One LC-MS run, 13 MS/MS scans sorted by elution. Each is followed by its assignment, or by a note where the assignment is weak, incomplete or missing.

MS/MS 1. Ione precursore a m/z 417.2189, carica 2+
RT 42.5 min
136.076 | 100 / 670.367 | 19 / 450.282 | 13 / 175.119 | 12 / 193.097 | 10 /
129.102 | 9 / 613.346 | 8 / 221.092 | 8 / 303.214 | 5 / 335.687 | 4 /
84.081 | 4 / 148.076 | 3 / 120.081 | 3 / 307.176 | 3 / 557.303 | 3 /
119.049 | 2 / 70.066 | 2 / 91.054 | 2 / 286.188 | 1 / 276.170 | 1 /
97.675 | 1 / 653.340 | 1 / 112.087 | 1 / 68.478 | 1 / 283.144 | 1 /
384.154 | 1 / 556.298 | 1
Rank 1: unidentified

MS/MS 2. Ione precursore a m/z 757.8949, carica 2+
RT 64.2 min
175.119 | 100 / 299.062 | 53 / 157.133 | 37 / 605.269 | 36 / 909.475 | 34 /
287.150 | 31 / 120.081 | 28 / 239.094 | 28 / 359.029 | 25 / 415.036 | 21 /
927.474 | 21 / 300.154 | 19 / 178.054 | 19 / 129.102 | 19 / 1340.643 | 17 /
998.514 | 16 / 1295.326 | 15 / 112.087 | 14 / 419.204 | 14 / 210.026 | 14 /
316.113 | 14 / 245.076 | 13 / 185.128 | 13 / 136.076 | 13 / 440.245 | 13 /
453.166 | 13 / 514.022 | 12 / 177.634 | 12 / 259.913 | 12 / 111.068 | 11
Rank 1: none found

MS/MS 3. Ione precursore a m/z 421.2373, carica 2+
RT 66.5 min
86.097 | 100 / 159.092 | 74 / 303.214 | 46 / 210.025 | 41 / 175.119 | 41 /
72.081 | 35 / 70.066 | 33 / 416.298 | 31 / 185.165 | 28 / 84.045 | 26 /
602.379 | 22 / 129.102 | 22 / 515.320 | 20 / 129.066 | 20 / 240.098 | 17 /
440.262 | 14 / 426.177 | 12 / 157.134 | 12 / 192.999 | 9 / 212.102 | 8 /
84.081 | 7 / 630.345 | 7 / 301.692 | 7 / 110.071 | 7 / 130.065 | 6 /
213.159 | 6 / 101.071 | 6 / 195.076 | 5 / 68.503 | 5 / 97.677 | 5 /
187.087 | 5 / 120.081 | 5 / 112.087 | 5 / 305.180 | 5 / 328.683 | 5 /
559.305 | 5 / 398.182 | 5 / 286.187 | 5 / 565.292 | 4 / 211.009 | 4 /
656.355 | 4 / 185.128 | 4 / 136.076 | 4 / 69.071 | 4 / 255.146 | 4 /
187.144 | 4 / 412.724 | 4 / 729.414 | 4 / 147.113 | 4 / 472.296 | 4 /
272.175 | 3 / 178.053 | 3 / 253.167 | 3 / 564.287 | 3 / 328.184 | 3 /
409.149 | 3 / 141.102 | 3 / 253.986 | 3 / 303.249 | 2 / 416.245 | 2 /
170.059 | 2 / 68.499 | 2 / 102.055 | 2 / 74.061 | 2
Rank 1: unassigned
Part of the spectrum fits: IVDPLSAK, charge 2, m/z 421.75; its peaks: 147.113 -> y1; 213.159 -> b2; 305.180 -> y3; 328.184 -> b3; 515.320 -> y5; 630.345 -> y6; 729.414 -> y7

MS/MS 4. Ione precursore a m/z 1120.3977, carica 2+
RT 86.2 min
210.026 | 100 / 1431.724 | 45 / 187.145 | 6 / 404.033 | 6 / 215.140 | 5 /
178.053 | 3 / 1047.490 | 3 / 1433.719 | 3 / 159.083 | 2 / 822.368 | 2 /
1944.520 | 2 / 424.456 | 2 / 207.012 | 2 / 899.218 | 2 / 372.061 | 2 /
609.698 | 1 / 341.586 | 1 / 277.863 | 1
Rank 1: none found

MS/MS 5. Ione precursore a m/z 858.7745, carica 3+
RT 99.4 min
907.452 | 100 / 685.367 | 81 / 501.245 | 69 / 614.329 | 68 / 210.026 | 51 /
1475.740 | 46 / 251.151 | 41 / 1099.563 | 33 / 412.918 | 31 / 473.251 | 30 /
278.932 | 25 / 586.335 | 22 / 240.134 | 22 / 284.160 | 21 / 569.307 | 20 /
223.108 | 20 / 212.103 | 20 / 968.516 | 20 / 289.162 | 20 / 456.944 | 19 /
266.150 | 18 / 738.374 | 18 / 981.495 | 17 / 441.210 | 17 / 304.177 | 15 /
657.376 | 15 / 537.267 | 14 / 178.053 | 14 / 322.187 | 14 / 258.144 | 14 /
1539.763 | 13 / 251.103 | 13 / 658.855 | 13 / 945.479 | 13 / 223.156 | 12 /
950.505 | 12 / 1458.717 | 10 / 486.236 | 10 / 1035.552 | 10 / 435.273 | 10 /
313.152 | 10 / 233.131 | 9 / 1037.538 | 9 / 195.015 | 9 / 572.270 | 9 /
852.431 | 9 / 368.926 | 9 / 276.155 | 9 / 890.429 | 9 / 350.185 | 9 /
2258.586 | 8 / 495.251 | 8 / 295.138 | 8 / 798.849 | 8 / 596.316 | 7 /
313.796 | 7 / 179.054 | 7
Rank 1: none found

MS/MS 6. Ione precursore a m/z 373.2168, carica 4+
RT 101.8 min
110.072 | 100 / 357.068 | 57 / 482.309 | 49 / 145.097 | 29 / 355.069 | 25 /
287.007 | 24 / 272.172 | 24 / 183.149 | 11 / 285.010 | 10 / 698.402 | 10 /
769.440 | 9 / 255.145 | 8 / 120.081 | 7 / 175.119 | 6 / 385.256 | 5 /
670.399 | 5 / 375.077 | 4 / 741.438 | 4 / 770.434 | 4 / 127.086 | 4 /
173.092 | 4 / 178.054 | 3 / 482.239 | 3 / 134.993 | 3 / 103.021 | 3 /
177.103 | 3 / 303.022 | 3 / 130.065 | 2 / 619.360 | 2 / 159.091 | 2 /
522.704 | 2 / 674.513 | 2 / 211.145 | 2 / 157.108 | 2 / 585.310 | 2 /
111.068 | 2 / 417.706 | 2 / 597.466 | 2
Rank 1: unidentified

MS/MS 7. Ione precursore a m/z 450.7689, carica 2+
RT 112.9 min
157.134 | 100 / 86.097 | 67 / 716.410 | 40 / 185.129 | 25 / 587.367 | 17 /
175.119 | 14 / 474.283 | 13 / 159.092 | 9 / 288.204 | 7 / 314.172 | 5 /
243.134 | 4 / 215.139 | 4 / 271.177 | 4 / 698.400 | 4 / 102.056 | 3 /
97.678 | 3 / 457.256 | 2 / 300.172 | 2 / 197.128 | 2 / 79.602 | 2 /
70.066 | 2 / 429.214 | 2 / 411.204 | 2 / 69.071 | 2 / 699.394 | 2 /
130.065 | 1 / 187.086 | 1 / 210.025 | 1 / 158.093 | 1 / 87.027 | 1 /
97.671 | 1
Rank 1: AIELWLR (medium)
Assigned peaks: 86.097 -> immonium L/I; 102.056 -> immonium E; 157.134 -> a2; 158.093 -> y1-NH3; 159.092 -> immonium W; 175.119 -> y1; 185.129 -> b2; 215.139 -> IE-CO internal; 243.134 -> IE internal; 271.177 -> y2-NH3; 288.204 -> y2; 300.172 -> LW internal; 314.172 -> b3; 411.204 -> ELW-H2O internal; 429.214 -> ELW internal; 457.256 -> y3-NH3; 474.283 -> y3; 587.367 -> y4; 698.400 -> y5-H2O; 716.410 -> y5

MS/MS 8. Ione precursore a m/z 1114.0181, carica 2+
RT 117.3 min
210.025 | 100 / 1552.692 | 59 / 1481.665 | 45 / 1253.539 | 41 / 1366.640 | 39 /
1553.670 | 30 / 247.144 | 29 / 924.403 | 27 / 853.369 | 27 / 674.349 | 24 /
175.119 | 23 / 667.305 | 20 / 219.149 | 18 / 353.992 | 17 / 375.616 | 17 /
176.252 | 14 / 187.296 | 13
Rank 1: not identified

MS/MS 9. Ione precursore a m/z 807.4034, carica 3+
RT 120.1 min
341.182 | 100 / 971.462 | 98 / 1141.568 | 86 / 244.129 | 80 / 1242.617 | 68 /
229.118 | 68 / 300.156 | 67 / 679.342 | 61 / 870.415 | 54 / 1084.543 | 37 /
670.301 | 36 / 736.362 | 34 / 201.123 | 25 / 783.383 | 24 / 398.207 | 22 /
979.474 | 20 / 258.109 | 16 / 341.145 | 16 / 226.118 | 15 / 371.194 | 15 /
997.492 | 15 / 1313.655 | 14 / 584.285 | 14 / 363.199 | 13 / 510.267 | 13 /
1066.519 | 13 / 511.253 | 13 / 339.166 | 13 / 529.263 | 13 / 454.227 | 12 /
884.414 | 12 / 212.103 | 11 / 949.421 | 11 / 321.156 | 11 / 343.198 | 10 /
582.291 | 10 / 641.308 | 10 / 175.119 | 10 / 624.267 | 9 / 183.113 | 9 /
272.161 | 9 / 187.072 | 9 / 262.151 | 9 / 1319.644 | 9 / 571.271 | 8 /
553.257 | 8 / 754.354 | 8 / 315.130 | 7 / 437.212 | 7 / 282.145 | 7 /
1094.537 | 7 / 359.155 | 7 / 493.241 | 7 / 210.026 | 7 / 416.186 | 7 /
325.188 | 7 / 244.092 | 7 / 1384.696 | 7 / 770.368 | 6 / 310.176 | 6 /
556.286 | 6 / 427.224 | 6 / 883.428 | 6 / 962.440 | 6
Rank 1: not identified
Part of the spectrum fits: LDAATGLTSLC(+57.02)FTSR, charge 2, m/z 806.90; its peaks: 175.119 -> y1; 229.118 -> b2; 262.151 -> y2; 300.156 -> b3; 363.199 -> y3; 371.194 -> b4; 510.267 -> y4; 529.263 -> b6; 670.301 -> y5; 783.383 -> y6; 870.415 -> y7; 971.462 -> y8; 1084.543 -> y9; 1141.568 -> y10; 1242.617 -> y11; 1313.655 -> y12; 1384.696 -> y13

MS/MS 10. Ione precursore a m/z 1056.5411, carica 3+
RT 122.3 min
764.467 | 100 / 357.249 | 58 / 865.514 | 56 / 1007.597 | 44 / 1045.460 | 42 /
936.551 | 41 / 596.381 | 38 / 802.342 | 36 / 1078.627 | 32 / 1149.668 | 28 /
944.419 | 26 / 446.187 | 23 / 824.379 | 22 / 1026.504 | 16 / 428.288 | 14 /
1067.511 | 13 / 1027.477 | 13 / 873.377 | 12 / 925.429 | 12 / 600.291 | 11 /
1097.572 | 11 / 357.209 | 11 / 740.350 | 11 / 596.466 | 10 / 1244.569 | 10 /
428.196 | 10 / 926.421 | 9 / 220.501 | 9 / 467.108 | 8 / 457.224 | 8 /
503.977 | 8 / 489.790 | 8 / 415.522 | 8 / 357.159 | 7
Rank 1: none found

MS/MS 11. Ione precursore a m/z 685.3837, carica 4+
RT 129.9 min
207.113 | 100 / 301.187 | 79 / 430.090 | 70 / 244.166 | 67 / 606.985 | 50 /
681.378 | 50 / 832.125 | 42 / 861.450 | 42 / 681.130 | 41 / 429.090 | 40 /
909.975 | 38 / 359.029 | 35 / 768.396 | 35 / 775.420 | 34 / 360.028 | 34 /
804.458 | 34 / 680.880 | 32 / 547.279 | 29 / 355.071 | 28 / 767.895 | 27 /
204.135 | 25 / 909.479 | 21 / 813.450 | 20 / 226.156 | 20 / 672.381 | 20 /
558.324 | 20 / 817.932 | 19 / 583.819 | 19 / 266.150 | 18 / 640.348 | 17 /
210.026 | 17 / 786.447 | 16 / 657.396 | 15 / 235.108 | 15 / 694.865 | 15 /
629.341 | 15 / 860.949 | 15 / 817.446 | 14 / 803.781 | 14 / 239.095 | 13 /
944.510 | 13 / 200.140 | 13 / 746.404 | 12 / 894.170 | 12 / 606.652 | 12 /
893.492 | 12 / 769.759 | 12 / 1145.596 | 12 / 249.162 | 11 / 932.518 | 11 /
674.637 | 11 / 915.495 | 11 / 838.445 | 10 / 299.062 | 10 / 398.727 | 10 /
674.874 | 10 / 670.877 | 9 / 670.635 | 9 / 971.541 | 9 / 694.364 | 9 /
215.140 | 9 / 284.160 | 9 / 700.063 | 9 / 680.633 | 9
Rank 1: no peptide assigned

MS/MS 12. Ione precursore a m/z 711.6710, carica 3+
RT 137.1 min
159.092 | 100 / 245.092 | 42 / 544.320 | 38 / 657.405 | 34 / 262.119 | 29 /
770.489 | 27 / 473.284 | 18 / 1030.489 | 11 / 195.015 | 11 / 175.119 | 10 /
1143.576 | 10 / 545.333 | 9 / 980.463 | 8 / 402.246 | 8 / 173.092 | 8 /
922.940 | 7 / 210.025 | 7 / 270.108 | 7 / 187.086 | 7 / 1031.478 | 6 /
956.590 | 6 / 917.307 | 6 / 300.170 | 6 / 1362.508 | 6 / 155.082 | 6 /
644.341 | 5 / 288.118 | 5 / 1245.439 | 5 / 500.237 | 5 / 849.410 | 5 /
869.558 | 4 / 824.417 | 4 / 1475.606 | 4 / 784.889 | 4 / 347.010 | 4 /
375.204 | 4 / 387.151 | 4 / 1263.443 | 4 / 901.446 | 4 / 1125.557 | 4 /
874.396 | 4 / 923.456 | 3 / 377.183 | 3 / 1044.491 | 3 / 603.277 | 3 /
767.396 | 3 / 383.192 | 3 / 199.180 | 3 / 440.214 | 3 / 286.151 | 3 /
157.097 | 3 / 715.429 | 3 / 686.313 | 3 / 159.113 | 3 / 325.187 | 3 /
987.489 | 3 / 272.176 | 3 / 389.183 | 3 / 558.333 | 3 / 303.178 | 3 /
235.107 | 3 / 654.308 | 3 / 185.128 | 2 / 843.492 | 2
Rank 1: unknown

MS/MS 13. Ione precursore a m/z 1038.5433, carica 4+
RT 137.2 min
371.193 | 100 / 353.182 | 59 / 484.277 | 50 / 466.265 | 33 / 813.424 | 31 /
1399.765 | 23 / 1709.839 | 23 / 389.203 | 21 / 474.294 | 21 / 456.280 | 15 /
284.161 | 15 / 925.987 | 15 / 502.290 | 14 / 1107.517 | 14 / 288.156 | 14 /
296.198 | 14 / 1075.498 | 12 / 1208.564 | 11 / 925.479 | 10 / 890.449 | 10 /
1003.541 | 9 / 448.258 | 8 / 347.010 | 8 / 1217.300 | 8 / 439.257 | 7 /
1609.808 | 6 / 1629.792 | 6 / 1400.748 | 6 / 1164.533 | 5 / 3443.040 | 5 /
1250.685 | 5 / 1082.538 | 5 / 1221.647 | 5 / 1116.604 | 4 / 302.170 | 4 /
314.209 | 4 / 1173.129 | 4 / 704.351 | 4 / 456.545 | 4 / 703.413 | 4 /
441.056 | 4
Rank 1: SISTLPALFYERDDTPPLTLAPALTQTRGPDFFSAVSR (low)
Assigned peaks: 284.161 -> IST-H2O internal; 288.156 -> b3; 302.170 -> IST internal; 371.193 -> b4-H2O; 389.203 -> b4; 474.294 -> a5; 484.277 -> b5-H2O; 502.290 -> b5; 813.424 -> y7; 925.479 -> y17++; 925.987 -> y17++ isotope; 1082.538 -> y10; 1173.129 -> y22++; 1217.300 -> y33+++; 1221.647 -> y23++; 1709.839 -> b15

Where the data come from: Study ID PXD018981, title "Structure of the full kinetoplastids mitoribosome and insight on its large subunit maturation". The study covers Leishmania tarentolae and Trypanosoma cruzi cruzi. enzyme=trypsin. Peptides were fragmented with HCD and the spectra were recorded on Q Exactive.